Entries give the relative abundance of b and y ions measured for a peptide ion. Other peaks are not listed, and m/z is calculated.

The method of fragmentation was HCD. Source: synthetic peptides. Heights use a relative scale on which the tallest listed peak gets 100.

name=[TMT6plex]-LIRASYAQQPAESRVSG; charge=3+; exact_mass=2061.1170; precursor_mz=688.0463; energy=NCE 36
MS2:
- 163.071:8 [y2]
- 306.723:7 [b3^2]
- 343.254:6 [b1]
- 385.758:7 [b5^2]
- 401.706:13 [y8^2]
- 456.338:3 [b2]
- 467.290:7 [b6^2]
- 502.808:9 [b7^2]
- 505.273:37 [y5]
- 566.837:44 [b8^2]
- 630.867:58 [b9^2]
- 634.315:9 [y6]
- 679.393:6 [b10^2]
- 705.353:18 [y7]
- 714.912:10 [b11^2]
- 779.433:14 [b12^2]
- 802.405:100 [y8]
- 822.949:4 [b13^2]
- 860.442:5 [y16^2]
- 930.464:11 [y9]
- 1004.609:7 [b7]
- 1058.522:5 [y10]
- 1129.560:4 [y11]
- 1132.668:10 [b8]
- 1260.726:6 [b9]

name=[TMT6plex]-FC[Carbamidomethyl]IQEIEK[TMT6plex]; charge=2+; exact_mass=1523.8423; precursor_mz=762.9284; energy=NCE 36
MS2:
- 376.276:100 [y1]
- 377.239:77 [b1]
- 505.318:60 [y2]
- 537.269:98 [b2]
- 618.402:58 [y3]
- 650.353:55 [b3]
- 747.445:44 [y4]
- 778.412:61 [b4]
- 875.504:69 [y5]
- 907.455:93 [b5]
- 988.588:44 [y6]
- 1020.539:47 [b6]
- 1148.618:64 [y7]
- 1149.581:65 [b7]

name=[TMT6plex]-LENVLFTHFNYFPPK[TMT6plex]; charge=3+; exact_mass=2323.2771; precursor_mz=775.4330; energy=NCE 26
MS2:
- 285.694:6 [y3^2]
- 343.254:1 [b1]
- 376.276:15 [y1]
- 472.297:1 [b2]
- 473.328:11 [y2]
- 570.381:100 [y3]
- 592.337:23 [b8^2]
- 639.845:6 [y8^2]
- 665.871:28 [b9^2]
- 685.408:5 [b4]
- 690.369:3 [y9^2]
- 717.450:33 [y4]
- 722.893:39 [b10^2]
- 763.903:1 [y10^2]
- 798.492:7 [b5]
- 804.425:67 [b11^2]
- 877.959:61 [b12^2]
- 880.513:9 [y5]
- 926.485:2 [b13^2]
- 927.001:3 [y13^2]
- 945.561:7 [b6]
- 994.556:16 [y6]
- 1046.608:11 [b7]
- 1141.624:8 [y7]
- 1183.667:2 [b8]

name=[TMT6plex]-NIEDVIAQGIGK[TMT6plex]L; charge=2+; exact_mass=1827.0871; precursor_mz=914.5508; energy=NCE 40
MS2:
- 344.213:49 [b1]
- 457.297:15 [b2]
- 489.360:10 [y2]
- 546.381:30 [y3]
- 586.340:15 [b3]
- 659.465:7 [y4]
- 701.367:100 [b4]
- 716.487:21 [y5]
- 800.435:41 [b5]
- 844.545:9 [y6]
- 849.004:2 [b12^2]
- 913.519:24 [b6]
- 915.582:19 [y7]
- 984.556:14 [b7]
- 1028.667:8 [y8]
- 1112.615:6 [b8]
- 1127.735:5 [y9]
- 1169.636:6 [b9]
- 1242.762:1 [y10]
- 1282.720:3 [b10]
- 1339.742:1 [b11]
- 1371.804:2 [y11]

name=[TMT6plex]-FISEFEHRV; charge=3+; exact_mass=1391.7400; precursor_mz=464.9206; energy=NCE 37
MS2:
- 118.086:1 [y1]
- 206.127:17 [y3^2]
- 270.648:1 [y4^2]
- 274.187:16 [y2]
- 344.182:8 [y5^2]
- 377.239:100 [b1]
- 411.246:86 [y3]
- 452.220:1 [y7^2]
- 490.323:69 [b2]
- 540.289:55 [y4]
- 577.355:56 [b3]
- 687.357:39 [y5]
- 706.397:50 [b4]
- 816.400:9 [y6]
- 853.466:6 [b5]
- 903.432:9 [y7]
- 1016.516:1 [y8]

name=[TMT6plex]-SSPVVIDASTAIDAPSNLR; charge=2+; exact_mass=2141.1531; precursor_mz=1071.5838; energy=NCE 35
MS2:
- 175.119:12 [y1]
- 288.203:4 [y2]
- 317.202:21 [b1]
- 402.246:2 [y3]
- 404.234:30 [b2]
- 489.278:1 [y4]
- 501.287:2 [b3]
- 586.331:11 [y5]
- 600.355:29 [b4]
- 657.368:100 [y6]
- 699.424:28 [b5]
- 772.395:5 [y7]
- 812.508:11 [b6]
- 885.479:3 [y8]
- 927.535:23 [b7]
- 956.516:4 [y9]
- 998.572:5 [b8]
- 1057.564:5 [y10]
- 1085.604:4 [b9]
- 1144.596:5 [y11]
- 1186.652:3 [b10]
- 1215.633:26 [y12]
- 1257.689:3 [b11]
- 1330.660:12 [y13]
- 1370.773:2 [b12]
- 1443.744:12 [y14]
- 1485.800:11 [b13]
- 1542.812:6 [y15]
- 1556.837:2 [b14]
- 1641.881:2 [y16]
- 1738.933:9 [y17]
- 1740.922:4 [b16]
- 1825.965:3 [y18]

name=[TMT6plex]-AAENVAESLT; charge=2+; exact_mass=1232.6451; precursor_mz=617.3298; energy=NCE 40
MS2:
- 120.066:3 [y1]
- 233.150:3 [y2]
- 301.207:7 [b1]
- 372.244:9 [b2]
- 501.287:17 [b3]
- 615.330:100 [b4]
- 714.398:38 [b5]
- 785.435:18 [b6]
- 914.478:8 [b7]
- 1001.510:2 [b8]

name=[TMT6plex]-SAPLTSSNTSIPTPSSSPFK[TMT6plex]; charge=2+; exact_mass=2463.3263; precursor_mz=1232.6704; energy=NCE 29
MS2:
- 317.202:5 [b1]
- 376.276:9 [y1]
- 388.239:17 [b2]
- 485.292:1 [b3]
- 598.376:7 [b4]
- 620.397:24 [y3]
- 699.424:9 [b5]
- 707.429:8 [y4]
- 786.456:5 [b6]
- 794.461:4 [y5]
- 873.488:4 [b7]
- 881.493:1 [y6]
- 883.462:3 [y15^2]
- 978.546:33 [y7]
- 987.531:7 [b8]
- 1039.054:3 [y18^2]
- 1079.593:3 [y8]
- 1088.578:7 [b9]
- 1175.611:25 [b10]
- 1176.646:100 [y9]
- 1288.695:50 [b11]
- 1376.762:7 [y11]
- 1477.810:4 [y12]
- 1486.795:11 [b13]
- 1591.853:2 [y13]
- 1678.885:3 [y14]
- 1765.917:3 [y15]
- 1844.944:3 [b17]
- 1866.965:2 [y16]

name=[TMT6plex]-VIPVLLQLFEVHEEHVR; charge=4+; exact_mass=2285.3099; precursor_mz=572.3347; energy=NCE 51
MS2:
- 175.119:15 [y1]
- 274.187:4 [y2]
- 329.239:66 [b1]
- 403.699:8 [y6^2]
- 411.246:11 [y3]
- 442.323:100 [b2]
- 539.375:11 [b3]
- 540.289:11 [y4]
- 638.444:32 [b4]
- 669.331:16 [y5]
- 751.528:8 [b5]
- 806.390:12 [y6]
- 905.459:6 [y7]
- 1034.501:4 [y8]
- 1181.570:3 [y9]
- 1294.654:1 [y10]